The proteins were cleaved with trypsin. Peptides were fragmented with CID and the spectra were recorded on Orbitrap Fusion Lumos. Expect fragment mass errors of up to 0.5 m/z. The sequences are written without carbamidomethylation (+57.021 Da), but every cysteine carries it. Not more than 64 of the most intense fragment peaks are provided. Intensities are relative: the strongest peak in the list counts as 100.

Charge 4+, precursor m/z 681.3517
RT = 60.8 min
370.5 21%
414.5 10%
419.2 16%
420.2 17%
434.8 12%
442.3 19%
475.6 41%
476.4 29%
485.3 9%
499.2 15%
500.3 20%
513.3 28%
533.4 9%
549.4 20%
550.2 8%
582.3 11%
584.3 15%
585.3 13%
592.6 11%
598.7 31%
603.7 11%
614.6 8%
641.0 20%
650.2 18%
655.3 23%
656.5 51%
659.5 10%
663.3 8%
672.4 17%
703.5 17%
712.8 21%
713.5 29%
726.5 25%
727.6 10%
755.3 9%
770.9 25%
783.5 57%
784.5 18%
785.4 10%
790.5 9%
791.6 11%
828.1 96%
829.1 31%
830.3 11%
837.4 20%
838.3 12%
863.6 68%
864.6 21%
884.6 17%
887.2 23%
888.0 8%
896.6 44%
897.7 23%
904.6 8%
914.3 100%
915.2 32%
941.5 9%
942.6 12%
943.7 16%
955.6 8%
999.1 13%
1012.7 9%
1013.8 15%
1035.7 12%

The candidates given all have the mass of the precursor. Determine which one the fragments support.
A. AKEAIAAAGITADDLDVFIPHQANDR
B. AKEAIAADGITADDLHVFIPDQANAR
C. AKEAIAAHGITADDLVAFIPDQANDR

Candidate A: AKEAIAAAGITADDLDVFIPHQANDR. Matched ions (b and y): 26 for A, 10 for B and 11 for C.

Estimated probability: 99%
Assignments: 837.4 y7+, 656.5 y11++, 828.1 y14++, 863.6 y15++, 914.3 y16++, 999.1 y18++, 513.3 b5+, 726.5 b8+, 783.5 b9+, 896.6 b10+, 592.6 b13++, 887.2 b18++, 943.7 b19++, 485.3 a5+, 727.6 b8+ iso1, 784.5 b9+ iso1, 838.3 y7+ iso1, 897.7 b10+ iso1